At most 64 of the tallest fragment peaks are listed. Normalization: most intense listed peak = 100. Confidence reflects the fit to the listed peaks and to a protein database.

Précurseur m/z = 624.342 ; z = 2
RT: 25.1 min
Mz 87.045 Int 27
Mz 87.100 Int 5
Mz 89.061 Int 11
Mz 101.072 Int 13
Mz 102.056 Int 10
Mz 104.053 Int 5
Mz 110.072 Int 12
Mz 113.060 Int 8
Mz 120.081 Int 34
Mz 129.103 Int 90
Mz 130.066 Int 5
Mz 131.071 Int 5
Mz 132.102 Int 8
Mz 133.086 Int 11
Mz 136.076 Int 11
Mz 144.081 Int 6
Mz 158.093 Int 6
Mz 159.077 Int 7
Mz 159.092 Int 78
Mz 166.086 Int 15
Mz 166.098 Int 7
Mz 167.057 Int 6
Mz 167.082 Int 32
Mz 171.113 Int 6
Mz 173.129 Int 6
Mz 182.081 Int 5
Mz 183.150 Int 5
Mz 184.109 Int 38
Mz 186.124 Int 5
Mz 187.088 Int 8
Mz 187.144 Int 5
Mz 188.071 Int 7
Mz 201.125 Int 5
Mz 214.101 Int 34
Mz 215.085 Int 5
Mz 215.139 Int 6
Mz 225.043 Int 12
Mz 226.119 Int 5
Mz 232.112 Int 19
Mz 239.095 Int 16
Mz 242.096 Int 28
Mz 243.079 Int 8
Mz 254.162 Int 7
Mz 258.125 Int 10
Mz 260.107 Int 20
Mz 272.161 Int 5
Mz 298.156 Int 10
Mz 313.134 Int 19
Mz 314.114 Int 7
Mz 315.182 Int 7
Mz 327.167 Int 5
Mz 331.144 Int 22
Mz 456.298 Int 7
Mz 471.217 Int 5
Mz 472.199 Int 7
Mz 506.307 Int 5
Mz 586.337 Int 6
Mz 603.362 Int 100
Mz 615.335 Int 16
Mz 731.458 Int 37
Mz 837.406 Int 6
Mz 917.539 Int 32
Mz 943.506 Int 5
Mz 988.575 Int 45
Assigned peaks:
166.086,y1 +F
506.307,y4 +RLA
603.362,y5 +P
731.458,y6 +K
917.539,y7 +W
988.575,y8 +A
260.107,b2 +QM
331.144,b3 +A
586.337,y5-NH3
242.096,b2-H2O
243.079,b2-NH3
313.134,b3-H2O
314.114,b3-NH3
101.072,a1
232.112,a2
615.335,prec-H2O^2
254.162,PR internal
258.125,AW internal
315.182,WK internal
104.053,imm(M)
120.081,imm(F)
159.092,imm(W)
Call: QMAWKPRLAF
Probability correct: 0.99
Mods: none | Chemical formula: C59H90N16O12S | Calculated mass: 1246.6645 Da | Matched intensity: 52% | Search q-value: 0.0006 | Protein: Alginate export domain-containing protein (NITMOv2_4425, A0A0K2GIM6)

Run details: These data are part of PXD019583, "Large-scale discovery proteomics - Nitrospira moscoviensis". The material is from Nitrospira moscoviensis. Deep discovery proteomics of the nitrite-oxidizing bacterium Nitrospira moscoviensis grown on nitrite in a membrane bioreactor, to confirm expression of a genome-scale metabolic model. A soluble/whole-cell protein digest was split into 8 high pH reversed-phase fractions, and a membrane protein fraction was digested with five protease schemes; each was injected in duplicate. Enzyme: chymotrypsin. Instrument of acquisition: Q Exactive.